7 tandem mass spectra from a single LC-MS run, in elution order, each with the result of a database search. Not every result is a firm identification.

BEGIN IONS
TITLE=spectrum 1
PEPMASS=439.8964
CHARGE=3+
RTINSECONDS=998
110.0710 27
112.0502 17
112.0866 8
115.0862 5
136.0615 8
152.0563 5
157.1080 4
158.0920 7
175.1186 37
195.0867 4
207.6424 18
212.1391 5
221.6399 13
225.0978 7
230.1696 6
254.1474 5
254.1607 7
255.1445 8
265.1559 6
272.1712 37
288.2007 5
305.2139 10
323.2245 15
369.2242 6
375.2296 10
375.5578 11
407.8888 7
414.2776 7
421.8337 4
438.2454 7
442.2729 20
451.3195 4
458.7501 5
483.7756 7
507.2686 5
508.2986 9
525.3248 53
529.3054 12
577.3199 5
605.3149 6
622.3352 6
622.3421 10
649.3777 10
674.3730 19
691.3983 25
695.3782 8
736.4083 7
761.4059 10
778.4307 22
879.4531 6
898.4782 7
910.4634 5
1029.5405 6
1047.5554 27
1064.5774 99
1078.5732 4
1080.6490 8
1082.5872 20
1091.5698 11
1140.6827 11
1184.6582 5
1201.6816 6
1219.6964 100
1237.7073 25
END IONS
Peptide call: (+304.21)-HSPS(+79.97)PRPR (0.99)
Source protein: Serine/arginine repetitive matrix protein 1 (Srrm1, Q52KI8)
Peak identities: imm H (110.0710), imm R-NH3 (112.0866), y1-H2O (157.1080), y1-NH3 (158.0920), y1 (175.1186), b1^2 (221.6399), y2-H2O (254.1607), y2-NH3 (255.1445), b2^2 (265.1559), y2 (272.1712), tag ion (305.2139), a1 (414.2776), b1 (442.2729), y4-NH3 (508.2986), y4 (525.3248), b2 (529.3054), y6-H3PO4 (691.3983), b4-H3PO4 (695.3782), y7-H3PO4 (778.4307)

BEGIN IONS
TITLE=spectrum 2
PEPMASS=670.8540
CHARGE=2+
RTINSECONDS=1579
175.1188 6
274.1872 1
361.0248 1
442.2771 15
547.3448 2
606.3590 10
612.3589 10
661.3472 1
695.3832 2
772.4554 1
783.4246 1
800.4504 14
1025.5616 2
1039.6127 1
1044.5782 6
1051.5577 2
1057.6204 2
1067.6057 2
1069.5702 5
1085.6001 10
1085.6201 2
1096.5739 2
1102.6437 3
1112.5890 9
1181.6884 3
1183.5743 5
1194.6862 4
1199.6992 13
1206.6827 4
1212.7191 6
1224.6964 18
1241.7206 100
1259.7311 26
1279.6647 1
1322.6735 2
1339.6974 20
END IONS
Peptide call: (+304.21)-SRPSS(+79.97)PAVR (0.70); or (+304.21)-S(+79.97)RPSSPAVR (0.10); or (+304.21)-SRPS(+79.97)SPAVR (0.05)
Positional isomers that this scan does not fully resolve.
Source protein: Zinc finger Ran-binding domain-containing protein 2 (Zranb2, Q9R020)
Peak identities (best match): y1 (175.1188), y2 (274.1872), y4 (442.2771), y7-H3PO4 (695.3832)

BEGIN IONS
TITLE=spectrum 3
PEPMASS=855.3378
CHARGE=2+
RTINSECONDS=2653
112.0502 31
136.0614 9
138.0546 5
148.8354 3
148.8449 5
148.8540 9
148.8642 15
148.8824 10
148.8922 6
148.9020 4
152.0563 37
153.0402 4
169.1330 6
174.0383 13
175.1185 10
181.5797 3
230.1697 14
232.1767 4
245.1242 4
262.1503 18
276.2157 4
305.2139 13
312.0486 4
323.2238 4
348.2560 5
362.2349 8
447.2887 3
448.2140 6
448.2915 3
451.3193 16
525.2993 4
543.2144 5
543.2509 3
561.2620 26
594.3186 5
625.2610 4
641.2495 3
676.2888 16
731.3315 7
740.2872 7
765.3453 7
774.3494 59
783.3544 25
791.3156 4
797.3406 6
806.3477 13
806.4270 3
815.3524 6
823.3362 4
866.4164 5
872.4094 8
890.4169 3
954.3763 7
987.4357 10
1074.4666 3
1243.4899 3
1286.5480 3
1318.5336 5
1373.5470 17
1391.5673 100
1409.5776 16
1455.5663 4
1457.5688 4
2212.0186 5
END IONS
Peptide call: (+304.21)-GYS(+79.97)YDDSM(+15.99)ESR (0.90)
Peak identities: y1 (175.1185), y2-NH3 (245.1242), y2 (262.1503), tag ion (305.2139), b1 (362.2349), b2 (525.2993), y5-CH4SO (561.2620), b3-H3PO4 (594.3186), y5 (625.2610), y6-CH4SO (676.2888), y6 (740.2872), y7-CH4SO (791.3156), parent-H3PO4^2 (806.3477), parent-CH4SO^2 (823.3362), b5-H3PO4 (872.4094), y8-CH4SO (954.3763), b6-H3PO4 (987.4357), b7-H3PO4 (1074.4666)

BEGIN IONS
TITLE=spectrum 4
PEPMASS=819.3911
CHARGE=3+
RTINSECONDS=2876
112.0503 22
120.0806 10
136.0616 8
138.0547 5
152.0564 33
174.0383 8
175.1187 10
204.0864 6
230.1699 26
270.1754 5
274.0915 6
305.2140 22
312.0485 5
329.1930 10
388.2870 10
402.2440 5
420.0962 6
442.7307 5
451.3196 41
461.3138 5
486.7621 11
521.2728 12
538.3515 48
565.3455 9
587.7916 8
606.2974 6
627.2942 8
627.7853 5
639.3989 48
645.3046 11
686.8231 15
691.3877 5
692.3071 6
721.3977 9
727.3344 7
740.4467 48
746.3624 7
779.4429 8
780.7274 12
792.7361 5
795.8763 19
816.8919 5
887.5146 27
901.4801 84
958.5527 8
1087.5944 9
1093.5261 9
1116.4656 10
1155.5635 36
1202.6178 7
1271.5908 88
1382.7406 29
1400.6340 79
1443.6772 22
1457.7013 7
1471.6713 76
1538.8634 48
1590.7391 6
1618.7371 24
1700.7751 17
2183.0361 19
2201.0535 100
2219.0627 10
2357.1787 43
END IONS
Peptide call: (+304.21)-RTHSDAS(+79.97)DDEAFTTSK(+304.21) (0.99)
Source protein: Rho GTPase-activating protein 5 (Arhgap5, P97393)
Peak identities: imm F (120.0806), tag ion (305.2140), b5-NH3^2 (442.7307), y1 (451.3196), b1 (461.3138), b6^2 (486.7621), b7-H3PO4^2 (521.2728), y2 (538.3515), y3 (639.3989), y4 (740.4467), y5 (887.5146), b5 (901.4801), y6 (958.5527), y7 (1087.5944), y8 (1202.6178), b9-H3PO4 (1271.5908), b10-H3PO4 (1400.6340), y11-H3PO4 (1457.7013), b11-H3PO4 (1471.6713), b12-H3PO4 (1618.7371)

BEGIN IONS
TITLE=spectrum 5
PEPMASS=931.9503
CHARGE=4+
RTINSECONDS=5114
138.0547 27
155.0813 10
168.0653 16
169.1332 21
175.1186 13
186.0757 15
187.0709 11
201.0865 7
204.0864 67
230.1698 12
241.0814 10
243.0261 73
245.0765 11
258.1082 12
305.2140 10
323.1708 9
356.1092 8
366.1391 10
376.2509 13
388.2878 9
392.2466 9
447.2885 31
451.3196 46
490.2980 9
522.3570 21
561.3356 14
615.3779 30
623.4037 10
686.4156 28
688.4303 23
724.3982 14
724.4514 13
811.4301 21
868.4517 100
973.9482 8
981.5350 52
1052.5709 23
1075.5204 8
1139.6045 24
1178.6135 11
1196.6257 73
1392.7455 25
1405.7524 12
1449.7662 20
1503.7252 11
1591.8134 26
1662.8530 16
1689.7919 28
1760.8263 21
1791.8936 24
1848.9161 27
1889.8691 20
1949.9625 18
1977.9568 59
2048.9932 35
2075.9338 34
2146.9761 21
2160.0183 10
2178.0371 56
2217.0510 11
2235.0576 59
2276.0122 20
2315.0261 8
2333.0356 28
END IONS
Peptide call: (+304.21)-SHS(+79.97)LSRPGPAEGEAEGEAEGPVGSALGSYATLTR (0.70); or (+304.21)-SHSLS(+79.97)RPGPAEGEAEGEAEGPVGSALGSYATLTR (0.25)
Positional isomers that this scan does not fully resolve.
Source protein: Caskin-2 (Caskin2, Q8VHK1)
Peak identities (best match): internal PG (155.0813), y1 (175.1186), internal EG (187.0709), internal AE (201.0865), internal AEG (258.1082), tag ion (305.2140), internal PGPA (323.1708), b1 (392.2466), y4 (490.2980), y5 (561.3356), y6 (724.3982), y7 (811.4301), y8 (868.4517), b16^2 (973.9482), y9 (981.5350), y10 (1052.5709), y11 (1139.6045), y12-H2O (1178.6135), y12 (1196.6257), y14 (1392.7455), b11-H3PO4 (1405.7524), y15 (1449.7662), b11 (1503.7252), b13-H3PO4 (1591.8134), b14-H3PO4 (1662.8530), b13 (1689.7919), b14 (1760.8263), b15-H3PO4 (1791.8936), b16-H3PO4 (1848.9161), b15 (1889.8691), b17-H3PO4 (1977.9568), b18-H3PO4 (2048.9932), b17 (2075.9338), b18 (2146.9761), b19-H3PO4 (2178.0371), b20-H3PO4 (2235.0576), b19 (2276.0122), b20-H2O (2315.0261), b20 (2333.0356)

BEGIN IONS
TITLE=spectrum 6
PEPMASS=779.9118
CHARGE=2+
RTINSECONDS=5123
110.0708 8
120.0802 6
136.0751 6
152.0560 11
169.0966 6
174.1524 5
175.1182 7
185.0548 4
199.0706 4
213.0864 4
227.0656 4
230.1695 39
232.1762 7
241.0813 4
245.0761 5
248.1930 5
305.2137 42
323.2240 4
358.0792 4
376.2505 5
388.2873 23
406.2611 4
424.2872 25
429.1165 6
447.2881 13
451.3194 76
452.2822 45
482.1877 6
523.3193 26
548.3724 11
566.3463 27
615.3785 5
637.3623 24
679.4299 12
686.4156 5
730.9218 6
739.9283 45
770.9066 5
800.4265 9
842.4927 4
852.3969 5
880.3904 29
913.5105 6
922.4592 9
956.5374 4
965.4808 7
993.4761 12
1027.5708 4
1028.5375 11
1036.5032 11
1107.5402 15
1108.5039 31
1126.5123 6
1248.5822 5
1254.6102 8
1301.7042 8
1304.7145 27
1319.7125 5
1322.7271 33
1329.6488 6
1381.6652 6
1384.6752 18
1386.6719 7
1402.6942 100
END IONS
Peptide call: (+304.21)-FANY(+79.97)IDK(+304.21) (0.99)
Source protein: Vimentin (Vim, P20152)
Peak identities: imm F (120.0802), imm Y (136.0751), tag ion (305.2137), a1 (424.2872), internal ANY(+79.97) (429.1165), y1 (451.3194), b1 (452.2822), b2 (523.3193), y2 (566.3463), b3 (637.3623), y3 (679.4299), parent-H3PO4^2 (730.9218), parent-H2O^2 (770.9066), a4 (852.3969), b4 (880.3904), y4 (922.4592), a5 (965.4808), b5 (993.4761), y5 (1036.5032), y6 (1107.5402), b6 (1108.5039)

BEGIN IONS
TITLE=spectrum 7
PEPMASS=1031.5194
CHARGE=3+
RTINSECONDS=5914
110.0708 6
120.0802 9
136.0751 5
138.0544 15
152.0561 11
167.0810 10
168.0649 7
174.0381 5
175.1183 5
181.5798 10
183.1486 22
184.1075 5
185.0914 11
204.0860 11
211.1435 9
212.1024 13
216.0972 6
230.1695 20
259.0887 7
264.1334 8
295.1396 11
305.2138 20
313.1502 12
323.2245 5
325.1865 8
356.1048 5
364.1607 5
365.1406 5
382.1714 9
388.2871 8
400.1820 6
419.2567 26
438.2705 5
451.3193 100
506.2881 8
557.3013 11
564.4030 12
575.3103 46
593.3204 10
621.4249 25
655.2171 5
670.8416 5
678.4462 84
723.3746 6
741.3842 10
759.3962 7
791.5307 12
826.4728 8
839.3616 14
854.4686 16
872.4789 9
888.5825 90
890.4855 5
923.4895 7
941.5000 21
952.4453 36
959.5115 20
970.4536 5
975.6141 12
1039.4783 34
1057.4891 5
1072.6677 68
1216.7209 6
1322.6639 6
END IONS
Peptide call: (+304.21)-NSS(+79.97)PSISPNTSFASDGSPSPLGGIK(+304.21) (0.95)
Source protein: 5'-3' exoribonuclease 2 (Xrn2, Q9DBR1)
Peak identities: imm F (120.0802), internal PS-H2O (167.0810), internal PL-CO (183.1486), internal PN-CO (184.1075), internal PS (185.0914), internal PL (211.1435), internal PN (212.1024), internal NT (216.0972), internal PNT-H2O (295.1396), tag ion (305.2138), internal PNT (313.1502), internal PLGG (325.1865), internal SPNT (400.1820), b1 (419.2567), internal PLGGI (438.2705), y1 (451.3193), b2 (506.2881), y2 (564.4030), b3-H3PO4 (575.3103), y3 (621.4249), y4 (678.4462), b5-H3PO4 (759.3962), y5 (791.5307), b5-H2O (839.3616), b6-H3PO4 (872.4789), y6 (888.5825), b6-H2O (952.4453), b7-H3PO4 (959.5115), b6 (970.4536), y7 (975.6141), b7-H2O (1039.4783), b7 (1057.4891), y8 (1072.6677), y10 (1216.7209)

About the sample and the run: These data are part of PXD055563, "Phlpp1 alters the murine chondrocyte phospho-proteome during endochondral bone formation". The sample was taken from Mus musculus. Sample details: material: chondrocytes; extract: phosphopeptide enriched (Fe-NTA); fraction: 02. enzyme=trypsin. Recorded on Orbitrap Fusion Lumos.